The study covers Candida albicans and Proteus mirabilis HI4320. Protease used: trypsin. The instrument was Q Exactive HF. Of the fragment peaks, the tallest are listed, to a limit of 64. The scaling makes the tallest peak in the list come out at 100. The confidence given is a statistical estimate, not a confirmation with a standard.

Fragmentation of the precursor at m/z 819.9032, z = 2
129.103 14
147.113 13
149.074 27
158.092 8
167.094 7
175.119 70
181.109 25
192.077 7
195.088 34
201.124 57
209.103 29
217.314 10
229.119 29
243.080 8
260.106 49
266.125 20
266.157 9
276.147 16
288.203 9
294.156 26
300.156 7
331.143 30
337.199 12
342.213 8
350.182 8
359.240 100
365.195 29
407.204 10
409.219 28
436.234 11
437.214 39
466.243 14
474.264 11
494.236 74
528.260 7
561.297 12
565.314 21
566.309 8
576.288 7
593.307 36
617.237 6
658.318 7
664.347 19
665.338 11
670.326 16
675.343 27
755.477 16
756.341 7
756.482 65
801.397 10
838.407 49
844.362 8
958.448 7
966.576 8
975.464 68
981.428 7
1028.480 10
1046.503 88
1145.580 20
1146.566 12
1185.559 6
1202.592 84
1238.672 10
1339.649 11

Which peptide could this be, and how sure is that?
DLAHGVAHYNSDALR [99%]

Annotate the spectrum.
158.092 y1-NH3+ | 167.094 internal-HG-CO | 175.119 y1+ | 181.109 internal-AH-CO | 195.088 internal-HG | 201.124 a2+ | 209.103 internal-AH | 229.119 b2+ | 266.125 internal-AHG | 288.203 y2+ | 294.156 internal-HGV | 300.156 b3+ | 342.213 y3-NH3+ | 359.240 y3+ | 365.195 internal-AHGV | 409.219 a4+ | 437.214 b4+ | 466.243 a5+ | 474.264 y4+ | 494.236 b5+ | 561.297 y5+ | 565.314 a6+ | 593.307 b6+ | 658.318 y6-NH3+ | 664.347 b7+ | 670.326 y12++ | 675.343 y6+ | 801.397 b8+ | 838.407 y7+ | 958.448 y8-NH3+ | 975.464 y8+ | 1046.503 y9+ | 1145.580 y10+ | 1185.559 y11-NH3+ | 1202.592 y11+ | 1339.649 y12+